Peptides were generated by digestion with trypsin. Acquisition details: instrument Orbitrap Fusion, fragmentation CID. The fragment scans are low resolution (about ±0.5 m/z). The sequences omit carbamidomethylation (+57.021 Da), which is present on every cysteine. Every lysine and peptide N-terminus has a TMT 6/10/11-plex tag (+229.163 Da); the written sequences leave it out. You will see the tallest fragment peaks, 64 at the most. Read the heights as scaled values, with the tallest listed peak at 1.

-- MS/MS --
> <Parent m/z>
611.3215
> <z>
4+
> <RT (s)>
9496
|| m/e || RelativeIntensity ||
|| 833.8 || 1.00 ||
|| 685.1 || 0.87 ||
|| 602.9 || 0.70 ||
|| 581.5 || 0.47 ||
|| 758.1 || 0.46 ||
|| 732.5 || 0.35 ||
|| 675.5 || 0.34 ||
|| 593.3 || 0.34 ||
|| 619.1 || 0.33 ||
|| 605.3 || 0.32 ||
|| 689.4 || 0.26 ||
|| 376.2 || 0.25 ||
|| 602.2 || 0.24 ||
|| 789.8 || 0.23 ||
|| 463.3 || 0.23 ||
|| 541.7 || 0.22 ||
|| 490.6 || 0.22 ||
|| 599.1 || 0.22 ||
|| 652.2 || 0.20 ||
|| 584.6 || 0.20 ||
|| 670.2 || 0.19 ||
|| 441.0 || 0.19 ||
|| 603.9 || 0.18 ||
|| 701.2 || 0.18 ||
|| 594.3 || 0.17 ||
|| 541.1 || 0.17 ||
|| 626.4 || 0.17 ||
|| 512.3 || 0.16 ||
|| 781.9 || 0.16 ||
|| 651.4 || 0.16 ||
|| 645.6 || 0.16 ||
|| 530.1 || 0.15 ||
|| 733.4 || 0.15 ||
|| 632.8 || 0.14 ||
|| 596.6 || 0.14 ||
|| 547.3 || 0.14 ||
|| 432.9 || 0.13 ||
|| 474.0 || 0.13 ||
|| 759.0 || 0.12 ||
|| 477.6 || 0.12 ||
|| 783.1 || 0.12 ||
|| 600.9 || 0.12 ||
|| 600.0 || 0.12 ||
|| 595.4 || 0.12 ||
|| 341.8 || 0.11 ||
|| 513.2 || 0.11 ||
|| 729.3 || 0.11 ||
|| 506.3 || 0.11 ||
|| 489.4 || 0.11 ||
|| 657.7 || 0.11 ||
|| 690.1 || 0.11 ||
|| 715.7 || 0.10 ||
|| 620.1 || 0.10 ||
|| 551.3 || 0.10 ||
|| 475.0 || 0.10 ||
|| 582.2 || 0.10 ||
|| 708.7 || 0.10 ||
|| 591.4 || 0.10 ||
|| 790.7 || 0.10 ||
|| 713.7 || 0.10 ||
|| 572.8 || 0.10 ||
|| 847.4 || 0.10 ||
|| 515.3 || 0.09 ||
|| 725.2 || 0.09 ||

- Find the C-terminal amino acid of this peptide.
  K, lysine.

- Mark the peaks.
  376.2 -> y1 +K, 547.3 -> y3 +GN, 619.1 -> y9 2+, 675.5 -> y10 2+ +I, 789.8 -> y12 2+ +ND, 781.9 -> b12 2+

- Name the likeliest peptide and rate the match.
  LAVTSYNDIQDLMDSGNK
Confidence: near certain, 98%

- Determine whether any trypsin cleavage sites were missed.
  Zero.

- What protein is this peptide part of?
  Kinesin-like protein KIF1A (KIF1A, Q12756), residues 184 to 201.

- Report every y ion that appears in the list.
  y1, y3, y9, y10 and y12.

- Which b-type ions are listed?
  b12.